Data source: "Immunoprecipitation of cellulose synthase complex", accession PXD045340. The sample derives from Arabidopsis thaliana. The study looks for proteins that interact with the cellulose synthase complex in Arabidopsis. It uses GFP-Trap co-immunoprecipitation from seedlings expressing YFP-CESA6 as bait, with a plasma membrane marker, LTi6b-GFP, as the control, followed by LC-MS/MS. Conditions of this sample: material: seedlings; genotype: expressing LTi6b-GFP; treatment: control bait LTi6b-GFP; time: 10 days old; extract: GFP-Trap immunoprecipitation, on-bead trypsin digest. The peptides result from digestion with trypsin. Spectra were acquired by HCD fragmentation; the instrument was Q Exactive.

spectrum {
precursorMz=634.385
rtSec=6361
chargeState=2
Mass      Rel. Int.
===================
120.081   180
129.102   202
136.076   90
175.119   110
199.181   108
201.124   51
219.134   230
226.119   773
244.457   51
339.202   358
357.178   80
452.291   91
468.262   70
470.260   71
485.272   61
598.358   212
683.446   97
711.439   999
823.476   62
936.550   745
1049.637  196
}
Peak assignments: 219.134 (y2), 485.272 (b4), 598.358 (b5), 711.439 (b6), 936.550 (b8), 1049.637 (b9), 201.124 (y2-H2O), 683.446 (a6), 226.119 (internal PQ), 339.202 (internal LPQ), 357.178 (internal LQD), 470.260 (internal LQDI)
Best match: KLQDILPQIIS, probability 99%
PTMs: none
Chemical formula: C58H102N14O17
Theoretical neutral mass: 1266.7547 Da
Peptide ends: one end was not made by the enzyme